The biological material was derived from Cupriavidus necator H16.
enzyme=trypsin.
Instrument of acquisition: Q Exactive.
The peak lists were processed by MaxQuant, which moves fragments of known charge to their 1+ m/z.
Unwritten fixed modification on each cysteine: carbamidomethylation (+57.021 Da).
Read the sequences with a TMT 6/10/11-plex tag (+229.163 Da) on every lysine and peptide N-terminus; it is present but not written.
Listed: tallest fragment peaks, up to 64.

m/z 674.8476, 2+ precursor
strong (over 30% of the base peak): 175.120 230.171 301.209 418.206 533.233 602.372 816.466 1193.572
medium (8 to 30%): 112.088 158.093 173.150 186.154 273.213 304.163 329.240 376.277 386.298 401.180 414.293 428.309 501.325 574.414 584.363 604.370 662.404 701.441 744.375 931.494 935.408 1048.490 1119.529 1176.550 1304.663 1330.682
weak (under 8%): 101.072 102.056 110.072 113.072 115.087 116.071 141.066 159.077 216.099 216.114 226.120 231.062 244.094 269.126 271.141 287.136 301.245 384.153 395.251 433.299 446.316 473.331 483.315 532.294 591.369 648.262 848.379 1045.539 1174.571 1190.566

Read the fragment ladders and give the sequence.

A precursor at m/z 674.8476 with charge 2+ means a neutral mass of 1347.681 Da.

From the C-terminus, the y series, with water plus one proton (19.018) as its origin:
y1 175.120: +156.102 = R
y2 304.163: +129.043 = E
y3 418.206: +114.043 = N
y4 533.233: +115.027 = D
y5 648.262: +115.029 = D
y7 848.379: +200.117 = tentatively L/I + S, or T + V, order unknown
y8 935.408: +87.029 = S
y9 1048.490: +113.082 = L/I
The whole peptide (MH+) lies 300.20 above the last y ion, matching A with the terminal +229.16

The b-ion series, read from the N-terminus, with a start of 1.007 (one proton):
b1 301.209: +300.202 = A with the terminal +229.16
b2 414.293: +113.084 = L/I
b3 501.325: +87.032 = S
b4 602.372: +101.047 = T
b5 701.441: +99.069 = V
b6 816.466: +115.025 = D
b7 931.494: +115.028 = D
b8 1045.539: +114.045 = N
From the end of the b ladder to the whole peptide (MH+, less water): 285.14 = tentatively E + R, or V + W, order unknown

The matched peptide is ALSTVDDNER, calculated mass 1347.683 Da. These steps cannot tell L from I.

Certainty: 99%
Fragment assignments:
175.120  y_1 +R
304.163  y_2 +E
418.206  y_3 +N
533.233  y_4 +D
648.262  y_5 +D
848.379  y_7 +TV
935.408  y_8 +S
1048.490  y_9 +L
301.209  b_1 +A
414.293  b_2 +L
501.325  b_3 +S
602.372  b_4 +T
701.441  b_5 +V
816.466  b_6 +D
931.494  b_7 +D
1045.539  b_8 +N
158.093  y_1-17
287.136  y_2-17
401.180  y_3-17
483.315  b_3-18
584.363  b_4-18
273.213  a_1
386.298  a_2
473.331  a_3
216.099  internal NE-28
231.062  internal DD
244.094  internal NE
102.056  imm(E)
112.088  imm(R-17)
230.171  intact tag